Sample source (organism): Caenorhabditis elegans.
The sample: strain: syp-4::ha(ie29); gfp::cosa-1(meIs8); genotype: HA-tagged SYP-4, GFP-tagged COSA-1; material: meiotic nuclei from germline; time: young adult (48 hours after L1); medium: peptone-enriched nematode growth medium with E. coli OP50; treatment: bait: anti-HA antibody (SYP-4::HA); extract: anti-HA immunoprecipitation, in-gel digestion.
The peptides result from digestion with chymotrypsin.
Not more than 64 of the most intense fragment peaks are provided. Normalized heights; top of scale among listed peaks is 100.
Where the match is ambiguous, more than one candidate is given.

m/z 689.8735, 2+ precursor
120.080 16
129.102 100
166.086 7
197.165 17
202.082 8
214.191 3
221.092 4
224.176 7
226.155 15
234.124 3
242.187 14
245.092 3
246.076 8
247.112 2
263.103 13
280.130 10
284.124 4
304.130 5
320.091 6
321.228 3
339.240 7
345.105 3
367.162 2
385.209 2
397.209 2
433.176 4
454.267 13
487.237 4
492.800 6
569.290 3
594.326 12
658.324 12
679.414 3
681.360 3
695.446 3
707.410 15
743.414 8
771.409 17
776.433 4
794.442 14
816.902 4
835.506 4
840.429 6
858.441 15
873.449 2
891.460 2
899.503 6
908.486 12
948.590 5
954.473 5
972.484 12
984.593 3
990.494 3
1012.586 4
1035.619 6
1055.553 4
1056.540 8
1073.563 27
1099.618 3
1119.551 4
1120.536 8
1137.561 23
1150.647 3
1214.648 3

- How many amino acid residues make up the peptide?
  Residue count: 12.

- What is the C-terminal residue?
  F, that is, phenylalanine.

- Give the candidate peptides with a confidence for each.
  KIPKIDGM[Oxidation]LSNF (confidence 99%)

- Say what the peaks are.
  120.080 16 imm F
129.102 100 unknown
166.086 7 y1
197.165 17 unknown
202.082 8 unknown
214.191 3 a2
221.092 4 unknown
224.176 7 b2-H2O
226.155 15 unknown
234.124 3 unknown
242.187 14 b2
245.092 3 unknown
246.076 8 unknown
247.112 2 unknown
263.103 13 y2-NH3
280.130 10 y2
284.124 4 unknown
304.130 5 unknown
320.091 6 int DGM[Oxidation]
321.228 3 b3-H2O
339.240 7 b3
345.105 3 unknown
367.162 2 y3
385.209 2 unknown
397.209 2 unknown
433.176 4 int IDGM[Oxidation]
454.267 13 int PKID
487.237 4 unknown
492.800 6 unknown
569.290 3 y10 2+
594.326 12 unknown
658.324 12 int PKIDGM[Oxidation]
679.414 3 unknown
681.360 3 precursor-NH3 2+
695.446 3 b6
707.410 15 unknown
743.414 8 unknown
771.409 17 unknown
776.433 4 unknown
794.442 14 unknown
816.902 4 unknown
835.506 4 b8-CH4SO
840.429 6 unknown
858.441 15 unknown
873.449 2 unknown
891.460 2 unknown
899.503 6 b8
908.486 12 unknown
948.590 5 b9-CH4SO
954.473 5 unknown
972.484 12 unknown
984.593 3 a9
990.494 3 unknown
1012.586 4 b9
1035.619 6 b10-CH4SO
1055.553 4 unknown
1056.540 8 unknown
1073.563 27 y10-CH4SO
1099.618 3 b10
1119.551 4 y10-H2O
1120.536 8 y10-NH3
1137.561 23 y10
1150.647 3 unknown
1214.648 3 unknown

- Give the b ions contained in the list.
  b2, b3, b6, b8, b9 and b10.